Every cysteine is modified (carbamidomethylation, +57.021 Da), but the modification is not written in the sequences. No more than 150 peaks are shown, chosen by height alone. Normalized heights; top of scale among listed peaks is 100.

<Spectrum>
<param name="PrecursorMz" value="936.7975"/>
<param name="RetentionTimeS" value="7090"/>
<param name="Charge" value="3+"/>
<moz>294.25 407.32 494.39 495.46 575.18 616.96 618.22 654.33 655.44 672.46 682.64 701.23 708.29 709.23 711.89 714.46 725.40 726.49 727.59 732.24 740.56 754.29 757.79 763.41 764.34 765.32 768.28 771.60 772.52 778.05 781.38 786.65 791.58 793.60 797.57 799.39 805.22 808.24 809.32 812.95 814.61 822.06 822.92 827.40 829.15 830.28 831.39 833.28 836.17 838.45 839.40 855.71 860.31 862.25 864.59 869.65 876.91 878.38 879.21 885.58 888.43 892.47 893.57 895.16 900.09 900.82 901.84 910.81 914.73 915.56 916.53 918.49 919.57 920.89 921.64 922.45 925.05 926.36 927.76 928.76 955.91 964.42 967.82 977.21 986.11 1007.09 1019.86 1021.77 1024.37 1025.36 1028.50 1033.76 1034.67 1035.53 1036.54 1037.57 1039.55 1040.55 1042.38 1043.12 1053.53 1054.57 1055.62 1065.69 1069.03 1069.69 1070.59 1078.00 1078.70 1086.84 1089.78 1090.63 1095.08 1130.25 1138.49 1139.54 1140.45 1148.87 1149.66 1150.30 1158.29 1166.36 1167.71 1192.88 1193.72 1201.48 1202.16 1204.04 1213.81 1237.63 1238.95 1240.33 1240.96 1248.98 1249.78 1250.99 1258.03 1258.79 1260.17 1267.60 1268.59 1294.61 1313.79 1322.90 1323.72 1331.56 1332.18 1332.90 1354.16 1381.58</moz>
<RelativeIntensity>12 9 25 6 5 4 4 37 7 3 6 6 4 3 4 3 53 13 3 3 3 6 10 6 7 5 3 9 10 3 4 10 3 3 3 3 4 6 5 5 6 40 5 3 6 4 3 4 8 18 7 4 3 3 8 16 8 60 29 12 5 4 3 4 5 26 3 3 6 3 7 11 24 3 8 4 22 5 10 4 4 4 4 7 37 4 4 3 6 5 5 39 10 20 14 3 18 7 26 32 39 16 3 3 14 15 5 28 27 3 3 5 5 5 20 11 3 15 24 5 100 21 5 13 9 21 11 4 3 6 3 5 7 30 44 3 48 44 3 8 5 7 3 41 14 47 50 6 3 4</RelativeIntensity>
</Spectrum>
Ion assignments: y2 +FK at 294.25 | y3 +L at 407.32 | y4 +S at 494.39 | y5 +C at 654.33 | y6 +A at 725.40 | y7 +L at 838.45 | y9 +NT at 1053.53 | y11 +AL at 1237.63 | y12 +G at 1294.61 | y14^2 +CS at 771.60 | y15^2 +E at 836.17 | y16^2 +V at 885.58 | b10 at 1039.55 | b11 +V at 1138.49 | b12 +E at 1267.60 | b14^2 +CS at 757.79 | b15^2 +G at 786.65 | b16^2 +A at 822.06 | b17^2 +L at 878.38 | b19^2 +NT at 986.11 | b20^2 +L at 1042.38 | b21^2 +A at 1078.00 | b22^2 +C at 1158.29 | b23^2 +S at 1201.48 | b24^2 +L at 1258.03 | b17-H2O^2 at 869.65 | b20-H2O^2 at 1033.76 | b21-H2O^2 at 1069.03 | b25^2 or y25^2 at 1331.56 | y4 13C at 495.46 | y5 13C at 655.44 | y6 13C at 726.49 | y7 13C at 839.40 | b10 13C at 1040.55 | y9 13C at 1054.57 | b11 13C at 1139.54 | b12 13C at 1268.59
Ranking:
1. FEALAAHDAIVECSGALNTLACSLFK | 99%
Molecular formula: C123H194N32O39S2
Monoisotopic mass: 2807.3622 Da
Share of listed intensity explained: 47%
Cleavages seen: 13 of 25
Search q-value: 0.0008
Protein: Fumarate hydratase, mitochondrial (FUM1, P08417)
Residues: 290-315
Measured neutral mass: 2807.371 Da

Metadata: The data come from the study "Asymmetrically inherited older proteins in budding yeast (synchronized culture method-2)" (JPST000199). Sample: Saccharomyces cerevisiae. Sample conditions: run type: fraction series; material: mother cells; time: one synchronized cell cycle from virgin G1 cells; fraction: 5. The proteins had been digested by trypsin. Mass spectrometer used: LTQ Orbitrap. Fragment masses are of low resolution, good to about 0.5 m/z.